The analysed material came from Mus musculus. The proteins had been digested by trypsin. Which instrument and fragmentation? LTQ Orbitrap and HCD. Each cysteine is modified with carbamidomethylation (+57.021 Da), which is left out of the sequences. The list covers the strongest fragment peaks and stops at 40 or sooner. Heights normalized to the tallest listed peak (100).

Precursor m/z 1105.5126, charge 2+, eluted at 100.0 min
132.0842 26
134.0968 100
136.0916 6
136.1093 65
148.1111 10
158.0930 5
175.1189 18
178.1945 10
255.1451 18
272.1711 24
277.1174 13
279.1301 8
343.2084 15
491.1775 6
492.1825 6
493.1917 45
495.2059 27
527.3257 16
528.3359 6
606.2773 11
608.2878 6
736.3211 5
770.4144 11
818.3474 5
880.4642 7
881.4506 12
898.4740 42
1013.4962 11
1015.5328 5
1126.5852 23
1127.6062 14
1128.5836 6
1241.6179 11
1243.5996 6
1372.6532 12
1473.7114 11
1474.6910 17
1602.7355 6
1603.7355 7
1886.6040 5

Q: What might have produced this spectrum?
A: (me2+4)-MDTDLETMDLDQGGEALAPR [highly likely, 90%]

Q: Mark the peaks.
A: {"175.1189": "y(1)", "272.1711": "y(2)", "343.2084": "y(3)", "527.3257": "y(5)", "770.4144": "y(8)", "898.4740": "y(9)", "1013.4962": "y(10)", "1126.5852": "y(11)", "1241.6179": "y(12)", "1372.6532": "y(13)", "1473.7114": "y(14)", "1602.7355": "y(15)", "279.1301": "b(2)", "495.2059": "b(4)", "608.2878": "b(5)", "158.0930": "y(1)-NH3", "255.1451": "y(2)-NH3", "880.4642": "y(9)-H2O", "881.4506": "y(9)-NH3", "136.1093": "a(1)", "1603.7355": "y(15) M+1"}

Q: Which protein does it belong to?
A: U5 small nuclear ribonucleoprotein 200 kDa helicase (Snrnp200, Q6P4T2), residues 387 to 406.

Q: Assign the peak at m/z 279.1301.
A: That's b(2) at m/z 279.1301, in other words the first 2 residues (MD), charge 1+.

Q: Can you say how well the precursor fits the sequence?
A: The m/z should be 1105.5163 in theory, so the error is -3.4 ppm.

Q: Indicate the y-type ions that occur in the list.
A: y1, y2, y3, y5, y8, y9, y10, y11, y12, y13, y14 and y15.